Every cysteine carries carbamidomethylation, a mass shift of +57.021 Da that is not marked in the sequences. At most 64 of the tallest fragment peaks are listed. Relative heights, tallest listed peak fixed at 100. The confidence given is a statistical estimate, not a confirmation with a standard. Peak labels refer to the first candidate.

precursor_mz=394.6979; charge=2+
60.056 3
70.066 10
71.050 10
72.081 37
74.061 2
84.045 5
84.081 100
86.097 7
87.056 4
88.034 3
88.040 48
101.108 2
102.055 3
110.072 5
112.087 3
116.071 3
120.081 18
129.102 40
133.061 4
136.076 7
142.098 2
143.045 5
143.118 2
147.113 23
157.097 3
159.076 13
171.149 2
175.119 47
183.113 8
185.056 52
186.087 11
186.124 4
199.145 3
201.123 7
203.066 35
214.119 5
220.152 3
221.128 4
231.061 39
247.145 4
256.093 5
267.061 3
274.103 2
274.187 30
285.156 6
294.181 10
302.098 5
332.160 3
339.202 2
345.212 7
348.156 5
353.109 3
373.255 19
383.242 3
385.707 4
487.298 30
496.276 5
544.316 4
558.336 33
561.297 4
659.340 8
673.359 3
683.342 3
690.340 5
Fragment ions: y1 at 175.119 | y2 at 274.187 | y3 at 373.255 | y4 at 487.298 | y5 at 558.336 | y6 at 673.359 | b2 at 231.061 | b3 at 302.098 | a1 at 88.040 | a2 at 203.066 | a3 at 274.103 | int. VV-CO at 171.149 | int. AN at 186.087 | int. NV-CO at 186.124 | int. VV at 199.145 | int. NV at 214.119 | int. ANV at 285.156 | immonium V at 72.081 | immonium N at 87.056 | immonium R-NH3 at 112.087
Leading candidate: DDANVVR - very strong
Modifications: none
Molecular formula: C31H53N11O13
Mass error: -1.5 ppm
Explained intensity: 47%
Bond coverage: 6 of 6
Peptide ends: one end was not made by the enzyme

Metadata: Sample source (organism): Canis lupus familiaris. The sample: material: secretome (conditioned medium) of adipose-derived mesenchymal stem cells; medium: DMEM low glucose. Protease for the digest: trypsin. The peptides were measured on Q Exactive Plus.